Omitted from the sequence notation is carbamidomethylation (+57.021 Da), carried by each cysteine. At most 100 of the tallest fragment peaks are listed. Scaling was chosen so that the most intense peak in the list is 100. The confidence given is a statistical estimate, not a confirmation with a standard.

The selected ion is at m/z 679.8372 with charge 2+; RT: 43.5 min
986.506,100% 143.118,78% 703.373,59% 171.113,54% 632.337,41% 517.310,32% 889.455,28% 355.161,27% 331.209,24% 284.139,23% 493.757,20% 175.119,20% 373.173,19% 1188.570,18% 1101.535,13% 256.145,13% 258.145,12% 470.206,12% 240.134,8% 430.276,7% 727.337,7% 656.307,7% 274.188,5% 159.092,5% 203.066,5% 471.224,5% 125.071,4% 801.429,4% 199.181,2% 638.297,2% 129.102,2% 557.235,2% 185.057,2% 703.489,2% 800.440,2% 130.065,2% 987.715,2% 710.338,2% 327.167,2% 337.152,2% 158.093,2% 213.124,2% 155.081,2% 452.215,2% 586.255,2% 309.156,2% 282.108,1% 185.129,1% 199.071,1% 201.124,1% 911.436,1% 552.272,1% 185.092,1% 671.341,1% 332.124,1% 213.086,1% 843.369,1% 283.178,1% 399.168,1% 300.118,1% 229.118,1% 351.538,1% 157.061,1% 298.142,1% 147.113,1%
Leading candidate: GLSDPWADSVGVR (99%)
Calculated mass: 1357.6626 Da; Mass error: -2.0 ppm; Matched intensity: 92%; Neutral mass: 1357.660 Da; Order taken from the database: G1-L2
Interpreted peaks: 143.118 is a2, 158.093 is y1-NH3, 159.092 is imm(W), 171.113 is b2, 175.119 is y1, 185.057 is internal SD-H2O, 185.092 is internal DP-CO, 201.124 is internal LS, 203.066 is internal SD, 213.086 is internal DP, 240.134 is b3-H2O, 256.145 is internal PW-CO, 258.145 is b3, 274.188 is y2, 282.108 is internal SDP-H2O, 284.139 is internal PW, 300.118 is internal SDP, 331.209 is y3, 355.161 is b4-H2O, 373.173 is b4, 399.168 is internal DPW, 430.276 is y4, 452.215 is b5-H2O, 470.206 is internal DPWA, 493.757 is y9++, 517.310 is y5, 557.235 is internal PWADS, 632.337 is y6, 638.297 is b6-H2O, 656.307 is b6, 703.373 is y7, 727.337 is b7, 889.455 is y8, 986.506 is y9, 1101.535 is y10, 1188.570 is y11

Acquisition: This one is from Homo sapiens. The protease here was trypsin. Peptide fragmentation: HCD.